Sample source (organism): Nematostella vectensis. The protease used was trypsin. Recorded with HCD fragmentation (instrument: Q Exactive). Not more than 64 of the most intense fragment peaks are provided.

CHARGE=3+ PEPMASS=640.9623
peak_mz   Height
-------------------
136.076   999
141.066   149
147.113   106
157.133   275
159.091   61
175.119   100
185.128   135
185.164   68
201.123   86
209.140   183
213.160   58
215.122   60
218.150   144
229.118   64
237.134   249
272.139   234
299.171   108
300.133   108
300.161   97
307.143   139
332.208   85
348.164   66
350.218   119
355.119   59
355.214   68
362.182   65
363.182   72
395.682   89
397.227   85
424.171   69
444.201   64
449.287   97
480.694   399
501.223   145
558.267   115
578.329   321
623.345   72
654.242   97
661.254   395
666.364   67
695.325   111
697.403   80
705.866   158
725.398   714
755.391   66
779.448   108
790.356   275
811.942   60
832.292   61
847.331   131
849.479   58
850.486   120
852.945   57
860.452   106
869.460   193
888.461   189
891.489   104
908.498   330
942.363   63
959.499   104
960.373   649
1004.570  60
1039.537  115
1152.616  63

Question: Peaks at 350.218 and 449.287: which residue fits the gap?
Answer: It works out to 99.069, which fits valine (V) (residue mass 99.068).

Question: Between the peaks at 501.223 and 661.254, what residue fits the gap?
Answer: Gap 160.031: cysteine (C) with carbamidomethylation, residue mass 160.031.

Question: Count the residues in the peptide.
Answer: 15 amino acid residues.

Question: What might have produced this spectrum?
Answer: HVLVMFYAP(+15.99)WC(+57.02)GHC(+57.02)K
Reliability: high
Alternatives: HVLVM(+15.99)FYAPWC(+57.02)GHC(+57.02)K (very low)
Same sequence; the site is what is uncertain.

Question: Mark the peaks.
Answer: y(1) +K 147.113 | y(2) +C(+57.02) 307.143 | y(3) +H 444.201 | y(4) +G 501.223 | y(5) +C(+57.02) 661.254 | y(6) +W 847.331 | y(6)++ 424.171 | y(7) +P(+15.99) 960.373 | y(7)++ 480.694 | b(2) +HV 237.134 | b(3) +L 350.218 | b(4) +V 449.287 | b(3)-H2O 332.208 | a(2) 209.140 | int C(+57.02)GH 355.119 | int P(+15.99)WC(+57.02)GH 654.242 | imm Y 136.076 | imm W 159.091

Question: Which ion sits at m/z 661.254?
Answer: m/z: 661.254 | Ion: y(5) | Description: the last 5 residues (CGHCK), charge 1+